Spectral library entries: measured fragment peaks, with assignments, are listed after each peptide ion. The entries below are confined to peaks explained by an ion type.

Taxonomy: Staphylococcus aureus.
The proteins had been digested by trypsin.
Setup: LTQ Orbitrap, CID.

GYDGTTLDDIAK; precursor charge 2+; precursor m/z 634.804
193.098 6 a2
218.151 3 y2
221.093 2 b2
336.121 5 b3
446.264 5 y4
476.179 5 b5-H2O
494.190 8 b5
515.758 8 y10-H2O^2
524.763 7 y10^2
561.290 15 y5
577.227 5 b6-H2O
595.237 3 b6
625.803 100 prec-H2O^2
674.375 14 y6
690.315 6 b7-H2O
708.327 6 b7
775.423 26 y7
823.355 2 b8
876.472 7 y8
915.481 3 y9-H2O
933.494 23 y9
938.379 3 b9
1030.509 3 y10-H2O
1033.452 5 b10-H2O
1048.521 22 y10
1051.457 3 b10
1104.483 2 b11-H2O
1122.496 4 b11
Conf.: 99%